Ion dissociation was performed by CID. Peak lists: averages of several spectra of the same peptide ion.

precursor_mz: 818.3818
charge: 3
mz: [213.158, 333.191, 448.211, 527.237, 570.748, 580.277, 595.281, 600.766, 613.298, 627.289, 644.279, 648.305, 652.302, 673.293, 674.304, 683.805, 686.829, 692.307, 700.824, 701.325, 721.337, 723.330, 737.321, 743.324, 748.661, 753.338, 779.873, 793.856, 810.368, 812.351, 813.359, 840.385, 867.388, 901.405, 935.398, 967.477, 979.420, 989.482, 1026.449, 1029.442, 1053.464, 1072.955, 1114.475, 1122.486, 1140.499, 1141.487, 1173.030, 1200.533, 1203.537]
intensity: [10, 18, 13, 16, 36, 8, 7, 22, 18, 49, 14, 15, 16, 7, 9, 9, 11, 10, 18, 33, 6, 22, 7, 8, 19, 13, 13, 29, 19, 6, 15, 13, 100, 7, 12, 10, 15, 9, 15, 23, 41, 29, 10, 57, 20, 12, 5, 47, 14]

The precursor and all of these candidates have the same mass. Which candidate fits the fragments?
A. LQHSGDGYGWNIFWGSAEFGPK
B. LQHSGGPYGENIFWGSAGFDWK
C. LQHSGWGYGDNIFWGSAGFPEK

LQHSGGPYGENIFWGSAGFDWK, candidate B. b and y ions matched in the spectrum: 0 for A, 20 for B and 0 for C.

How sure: very high, 99%
Marked peaks: 867.388 y8, 1122.486 b11-H2O, 627.289 b12++, 1200.533 y10, 1053.464 y9, 570.748 b11++, 793.856 b14++, 1029.442 y19-NH3++, 723.330 y6, 600.766 y10++, 1140.499 b11, 810.368 y7, 333.191 y2, 700.824 b13++, 527.237 y9++, 652.302 y5, 813.359 b15-H2O++, 648.305 y11-H2O++, 1026.449 b10, 840.385 b8, 448.211 y3, 1141.487 b11 isotope, 692.307 b13-NH3++, 674.304 int PYGENI, 580.277 b6, 901.405 b17++, 595.281 y4